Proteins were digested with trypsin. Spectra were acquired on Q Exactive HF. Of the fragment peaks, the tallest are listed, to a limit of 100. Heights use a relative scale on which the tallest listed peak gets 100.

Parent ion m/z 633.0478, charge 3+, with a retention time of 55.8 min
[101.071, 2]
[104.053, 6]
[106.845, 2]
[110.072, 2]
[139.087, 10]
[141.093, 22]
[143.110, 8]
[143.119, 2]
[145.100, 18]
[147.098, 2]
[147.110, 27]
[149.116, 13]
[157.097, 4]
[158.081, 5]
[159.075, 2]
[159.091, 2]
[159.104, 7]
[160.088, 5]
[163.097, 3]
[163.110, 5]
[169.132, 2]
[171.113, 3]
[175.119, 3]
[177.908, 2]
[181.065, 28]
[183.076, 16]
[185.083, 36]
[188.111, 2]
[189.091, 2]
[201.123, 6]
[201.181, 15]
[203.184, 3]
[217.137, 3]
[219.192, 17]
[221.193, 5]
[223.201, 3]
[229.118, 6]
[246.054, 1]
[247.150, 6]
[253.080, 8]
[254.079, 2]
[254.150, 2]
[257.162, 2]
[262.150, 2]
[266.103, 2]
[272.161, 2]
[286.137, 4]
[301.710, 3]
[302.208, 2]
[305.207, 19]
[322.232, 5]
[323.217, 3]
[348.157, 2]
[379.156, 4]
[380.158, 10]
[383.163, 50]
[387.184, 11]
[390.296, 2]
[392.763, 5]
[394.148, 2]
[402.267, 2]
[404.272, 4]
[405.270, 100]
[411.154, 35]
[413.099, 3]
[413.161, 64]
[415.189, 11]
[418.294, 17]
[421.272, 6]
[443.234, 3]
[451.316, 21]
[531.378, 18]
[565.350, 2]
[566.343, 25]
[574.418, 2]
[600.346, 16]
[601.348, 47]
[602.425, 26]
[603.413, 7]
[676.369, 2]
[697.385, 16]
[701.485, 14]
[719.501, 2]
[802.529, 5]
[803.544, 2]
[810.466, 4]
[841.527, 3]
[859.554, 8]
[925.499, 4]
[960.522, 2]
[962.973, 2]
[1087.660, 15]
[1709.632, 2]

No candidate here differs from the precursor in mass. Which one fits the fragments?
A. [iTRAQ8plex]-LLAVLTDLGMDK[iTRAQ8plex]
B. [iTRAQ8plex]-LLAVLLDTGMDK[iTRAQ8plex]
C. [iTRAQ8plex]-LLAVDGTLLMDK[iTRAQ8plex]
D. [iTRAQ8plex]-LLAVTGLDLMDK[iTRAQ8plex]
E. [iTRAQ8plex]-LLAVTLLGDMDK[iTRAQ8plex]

D - [iTRAQ8plex]-LLAVTGLDLMDK[iTRAQ8plex]. Ion matches (b and y): 7 for A, 7 for B, 9 for C, 11 for D and 8 for E.

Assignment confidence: high
Ions assigned:
mz,ion
566.34,y_2
451.32,y_1
531.38,b_2
418.29,b_1
697.39,y_3
1087.66,b_8
701.49,b_4
859.55,b_6
104.05,imm M
802.53,b_5
810.47,y_4
925.50,y_5
574.42,a_3
390.30,a_1